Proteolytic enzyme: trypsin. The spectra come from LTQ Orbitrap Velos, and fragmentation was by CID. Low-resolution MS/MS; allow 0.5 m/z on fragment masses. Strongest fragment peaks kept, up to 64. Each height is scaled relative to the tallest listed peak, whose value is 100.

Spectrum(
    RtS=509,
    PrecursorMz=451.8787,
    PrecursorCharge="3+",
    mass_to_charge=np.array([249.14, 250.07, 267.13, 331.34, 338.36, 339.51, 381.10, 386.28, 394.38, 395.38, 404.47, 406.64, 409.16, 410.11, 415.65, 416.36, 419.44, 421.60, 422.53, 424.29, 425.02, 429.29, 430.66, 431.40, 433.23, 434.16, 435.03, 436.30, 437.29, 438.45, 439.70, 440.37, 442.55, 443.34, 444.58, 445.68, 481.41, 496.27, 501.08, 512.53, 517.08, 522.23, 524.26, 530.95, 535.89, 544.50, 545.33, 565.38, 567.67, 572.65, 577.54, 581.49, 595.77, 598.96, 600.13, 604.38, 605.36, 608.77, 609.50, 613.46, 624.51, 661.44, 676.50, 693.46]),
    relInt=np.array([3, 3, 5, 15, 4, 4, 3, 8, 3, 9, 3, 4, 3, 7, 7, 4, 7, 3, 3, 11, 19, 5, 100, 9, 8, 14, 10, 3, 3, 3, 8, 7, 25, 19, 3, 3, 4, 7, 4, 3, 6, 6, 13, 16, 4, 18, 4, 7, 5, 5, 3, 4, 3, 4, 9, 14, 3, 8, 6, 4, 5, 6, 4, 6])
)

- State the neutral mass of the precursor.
  1352.614 Da, found by subtracting 1.00728 from the m/z and multiplying the difference by 3.

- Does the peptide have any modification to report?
  Yes. Modification list: oxidation on M11.

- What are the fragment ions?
  - y(10)++, 544.50
- y(11)++, 608.77
- b(2), 267.13
- b(5), 524.26
- b(6), 661.44
- b(6)++, 331.34
- b(7)++, 395.38
- b(10)++, 530.95
- b(11)++, 604.38

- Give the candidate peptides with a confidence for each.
  HESGIHQDGVM[Oxidation]K
Confidence: 0.99
Next best: none found

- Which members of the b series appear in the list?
  b2, b5, b6, b7, b10 and b11.

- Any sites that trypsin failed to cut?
  No site was missed.

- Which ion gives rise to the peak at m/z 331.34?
  You are looking at b(6)++ at m/z 331.34, which corresponds to the first 6 residues (HESGIH), charge 2+.